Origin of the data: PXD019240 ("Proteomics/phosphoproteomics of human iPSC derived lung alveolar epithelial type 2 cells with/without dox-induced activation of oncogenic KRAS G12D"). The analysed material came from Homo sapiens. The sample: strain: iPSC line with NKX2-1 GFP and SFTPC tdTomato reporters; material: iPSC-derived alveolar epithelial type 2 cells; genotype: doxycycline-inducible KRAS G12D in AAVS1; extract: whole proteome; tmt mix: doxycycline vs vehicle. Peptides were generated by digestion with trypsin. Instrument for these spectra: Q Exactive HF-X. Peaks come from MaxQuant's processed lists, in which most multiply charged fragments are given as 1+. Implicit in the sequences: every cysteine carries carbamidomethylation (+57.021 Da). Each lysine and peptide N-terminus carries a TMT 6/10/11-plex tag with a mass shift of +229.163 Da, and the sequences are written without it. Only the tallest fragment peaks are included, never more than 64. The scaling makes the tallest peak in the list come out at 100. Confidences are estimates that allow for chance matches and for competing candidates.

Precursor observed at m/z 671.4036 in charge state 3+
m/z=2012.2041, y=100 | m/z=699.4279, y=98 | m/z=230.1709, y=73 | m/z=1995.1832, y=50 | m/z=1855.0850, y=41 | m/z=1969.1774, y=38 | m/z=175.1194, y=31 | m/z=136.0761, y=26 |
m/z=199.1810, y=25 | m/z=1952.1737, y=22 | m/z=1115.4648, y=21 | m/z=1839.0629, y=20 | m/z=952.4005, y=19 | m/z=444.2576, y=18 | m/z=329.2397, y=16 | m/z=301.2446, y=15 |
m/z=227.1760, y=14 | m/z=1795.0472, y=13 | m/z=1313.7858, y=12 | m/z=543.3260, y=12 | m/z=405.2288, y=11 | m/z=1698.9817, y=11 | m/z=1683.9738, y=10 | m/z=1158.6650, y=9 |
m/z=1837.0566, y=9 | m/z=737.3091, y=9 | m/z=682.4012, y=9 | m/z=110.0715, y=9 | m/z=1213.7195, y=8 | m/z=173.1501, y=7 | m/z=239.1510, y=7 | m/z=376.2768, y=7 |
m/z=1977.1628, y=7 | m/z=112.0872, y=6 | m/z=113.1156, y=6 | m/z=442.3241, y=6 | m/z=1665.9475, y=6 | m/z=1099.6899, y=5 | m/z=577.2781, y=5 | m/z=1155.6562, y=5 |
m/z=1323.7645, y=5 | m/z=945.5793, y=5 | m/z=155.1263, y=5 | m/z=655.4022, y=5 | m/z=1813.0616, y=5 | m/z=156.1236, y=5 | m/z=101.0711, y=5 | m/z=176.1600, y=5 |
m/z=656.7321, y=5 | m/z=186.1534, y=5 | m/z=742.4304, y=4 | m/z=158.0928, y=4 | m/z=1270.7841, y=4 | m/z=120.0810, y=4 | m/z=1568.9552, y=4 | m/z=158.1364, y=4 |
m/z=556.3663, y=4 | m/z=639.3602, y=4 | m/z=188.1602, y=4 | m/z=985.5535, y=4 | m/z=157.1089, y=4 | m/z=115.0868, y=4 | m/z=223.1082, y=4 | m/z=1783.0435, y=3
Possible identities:
  VLNGEKVDVRPATR	99%
PTMs: only the fixed ones | Molecular formula: C82[13C]8H156N24[15N]2O25 | Calculated monoisotopic mass: 2011.1944 Da | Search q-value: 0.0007 | Taxon: Homo sapiens | Precursor neutral mass: 2011.189 Da | Order not fixed by the main ion series: G4-E5, V7-D8, V9-R10, P11-T13
Explained peaks:
m/z=2012.2041, y=100, ann=precursor | m/z=699.4279, y=98, ann=y(6) | m/z=230.1709, y=73, ann=whole tag | m/z=1995.1832, y=50, ann=n/a | m/z=1855.0850, y=41, ann=n/a | m/z=1969.1774, y=38, ann=n/a | m/z=175.1194, y=31, ann=y(1) | m/z=136.0761, y=26, ann=n/a |
m/z=199.1810, y=25, ann=n/a | m/z=1952.1737, y=22, ann=n/a | m/z=1115.4648, y=21, ann=n/a | m/z=1839.0629, y=20, ann=n/a | m/z=952.4005, y=19, ann=n/a | m/z=444.2576, y=18, ann=y(4) | m/z=329.2397, y=16, ann=b(1) | m/z=301.2446, y=15, ann=a(1) |
m/z=227.1760, y=14, ann=n/a | m/z=1795.0472, y=13, ann=n/a | m/z=1313.7858, y=12, ann=b(8) | m/z=543.3260, y=12, ann=n/a | m/z=405.2288, y=11, ann=n/a | m/z=1698.9817, y=11, ann=n/a | m/z=1683.9738, y=10, ann=y(13) | m/z=1158.6650, y=9, ann=n/a |
m/z=1837.0566, y=9, ann=n/a | m/z=737.3091, y=9, ann=n/a | m/z=682.4012, y=9, ann=y(6)-NH3 | m/z=110.0715, y=9, ann=n/a | m/z=1213.7195, y=8, ann=n/a | m/z=173.1501, y=7, ann=n/a | m/z=239.1510, y=7, ann=n/a | m/z=376.2768, y=7, ann=n/a |
m/z=1977.1628, y=7, ann=n/a | m/z=112.0872, y=6, ann=imm R-NH3 | m/z=113.1156, y=6, ann=n/a | m/z=442.3241, y=6, ann=b(2) | m/z=1665.9475, y=6, ann=n/a | m/z=1099.6899, y=5, ann=b(6) | m/z=577.2781, y=5, ann=n/a | m/z=1155.6562, y=5, ann=n/a |
m/z=1323.7645, y=5, ann=n/a | m/z=945.5793, y=5, ann=n/a | m/z=155.1263, y=5, ann=n/a | m/z=655.4022, y=5, ann=n/a | m/z=1813.0616, y=5, ann=n/a | m/z=156.1236, y=5, ann=n/a | m/z=101.0711, y=5, ann=n/a | m/z=176.1600, y=5, ann=n/a |
m/z=656.7321, y=5, ann=n/a | m/z=186.1534, y=5, ann=n/a | m/z=742.4304, y=4, ann=b(5) | m/z=158.0928, y=4, ann=y(1)-NH3 | m/z=1270.7841, y=4, ann=y(9) | m/z=120.0810, y=4, ann=n/a | m/z=1568.9552, y=4, ann=b(10) | m/z=158.1364, y=4, ann=n/a |
m/z=556.3663, y=4, ann=b(3) | m/z=639.3602, y=4, ann=n/a | m/z=188.1602, y=4, ann=n/a | m/z=985.5535, y=4, ann=n/a | m/z=157.1089, y=4, ann=y(1)-H2O | m/z=115.0868, y=4, ann=n/a | m/z=223.1082, y=4, ann=n/a | m/z=1783.0435, y=3, ann=n/a